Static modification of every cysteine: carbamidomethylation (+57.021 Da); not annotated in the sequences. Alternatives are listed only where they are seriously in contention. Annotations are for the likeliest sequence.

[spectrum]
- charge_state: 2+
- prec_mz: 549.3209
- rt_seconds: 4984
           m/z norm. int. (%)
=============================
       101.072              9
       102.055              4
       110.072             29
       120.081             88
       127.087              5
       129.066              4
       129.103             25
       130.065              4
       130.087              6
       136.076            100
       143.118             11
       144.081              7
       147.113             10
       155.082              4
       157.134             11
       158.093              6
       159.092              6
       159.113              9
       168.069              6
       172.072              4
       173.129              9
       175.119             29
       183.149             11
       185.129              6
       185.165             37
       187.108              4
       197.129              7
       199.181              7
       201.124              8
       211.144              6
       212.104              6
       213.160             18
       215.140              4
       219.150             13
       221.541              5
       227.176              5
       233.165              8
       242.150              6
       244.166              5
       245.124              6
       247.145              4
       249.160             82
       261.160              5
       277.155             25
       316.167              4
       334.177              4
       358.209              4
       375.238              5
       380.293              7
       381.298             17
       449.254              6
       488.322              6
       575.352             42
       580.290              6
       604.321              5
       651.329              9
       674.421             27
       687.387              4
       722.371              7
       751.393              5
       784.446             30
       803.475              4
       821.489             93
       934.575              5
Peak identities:
* 175.119 = y1
* 375.238 = y3
* 488.322 = y4
* 575.352 = y5
* 674.421 = y6
* 821.489 = y7
* 934.575 = y8
* 277.155 = b2
* 158.093 = y1-NH3
* 245.124 = y2-NH3
* 358.209 = y3-NH3
* 803.475 = y7-H2O
* 249.160 = a2
* 159.113 = int. VS-CO
* 173.129 = int. SL-CO
* 187.108 = int. VS
* 199.181 = int. LL-CO
* 201.124 = int. SL
* 219.150 = int. FV-CO
* 227.176 = int. LL
* 233.165 = int. IF-CO
* 247.145 = int. FV
* 261.160 = int. IF
* 316.167 = int. FVS-H2O
* 334.177 = int. FVS
* 120.081 = F immonium
* 136.076 = Y immonium
Peptide: YIFVSLLSR
Probability correct: 99%
Modifications: none | Order taken from the database: L7-S8

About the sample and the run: In terms of species, the sample is from Homo sapiens. Recorded for this sample: material: liver tissue; method: LC-MS/MS, Q Exactive HF. The digesting enzyme was trypsin. Tandem mass spectra were obtained by HCD.